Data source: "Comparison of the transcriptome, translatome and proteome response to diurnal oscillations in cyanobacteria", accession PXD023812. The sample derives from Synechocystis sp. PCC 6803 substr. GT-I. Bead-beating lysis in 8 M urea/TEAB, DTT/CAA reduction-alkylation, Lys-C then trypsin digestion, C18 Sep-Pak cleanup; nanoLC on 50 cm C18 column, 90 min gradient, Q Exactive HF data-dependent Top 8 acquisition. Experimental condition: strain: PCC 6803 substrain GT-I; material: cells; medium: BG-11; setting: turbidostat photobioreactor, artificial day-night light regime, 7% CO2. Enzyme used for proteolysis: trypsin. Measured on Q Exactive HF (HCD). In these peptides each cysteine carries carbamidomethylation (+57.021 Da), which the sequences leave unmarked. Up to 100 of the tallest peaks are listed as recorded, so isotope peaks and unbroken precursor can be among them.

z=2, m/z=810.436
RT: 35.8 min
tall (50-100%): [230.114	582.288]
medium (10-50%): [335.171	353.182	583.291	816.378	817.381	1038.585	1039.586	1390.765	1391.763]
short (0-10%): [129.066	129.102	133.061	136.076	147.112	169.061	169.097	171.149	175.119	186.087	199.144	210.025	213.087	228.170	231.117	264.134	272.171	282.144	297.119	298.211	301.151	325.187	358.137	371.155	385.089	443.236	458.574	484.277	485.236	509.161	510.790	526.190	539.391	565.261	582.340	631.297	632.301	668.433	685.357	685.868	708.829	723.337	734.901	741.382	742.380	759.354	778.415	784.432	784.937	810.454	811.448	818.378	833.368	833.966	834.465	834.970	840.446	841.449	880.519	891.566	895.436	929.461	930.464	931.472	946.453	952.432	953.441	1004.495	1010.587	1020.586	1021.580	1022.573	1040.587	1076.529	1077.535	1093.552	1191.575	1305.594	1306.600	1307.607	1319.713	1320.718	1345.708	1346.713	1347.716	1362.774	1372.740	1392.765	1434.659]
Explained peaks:
- y2, 230.114
- y6, 582.288
- b10, 1038.585
- b10 isotope, 1039.586
- b14, 1390.765
- int SAPP, 353.182
- y6 isotope, 583.291
- b14 isotope, 1391.763
- int PPS-H2O, 264.134
- y3, 301.151
- b6, 668.433
- y2-NH3, 213.087
- b14-H2O, 1372.740
- y2 isotope, 231.117
- b10 2nd isotope, 1040.587
- b5, 539.391
- int PPS, 282.144
- b2, 199.144
- y6-NH3, 565.261
- int VK, 228.170
- y5, 485.236
- int AP, 169.097
- b14 2nd isotope, 1392.765
- y1, 133.061
- y10, 952.432
- y8-NH3, 723.337
- a2, 171.149
- b13, 1319.713
- a10, 1010.587
- b3, 298.211
- b13 isotope, 1320.718
- b10-H2O^2, 510.790
- b9^2, 484.277
- y10 isotope, 953.441
- b8, 880.519
- y4-NH3, 371.155
Candidate peptides:
1. VVVKIEPDSAPPSAPN (0.99)
Modified residues: none
Elemental formula: C72H118N18O24
Calculated monoisotopic mass: 1618.8566 Da
Intensity explained: 60%
Cleavages seen: 11 of 15
Source protein: Sll1481 protein (sll1481, P74617)
Residues whose order the peaks leave open: K4-I5, P7-D8, P12-S13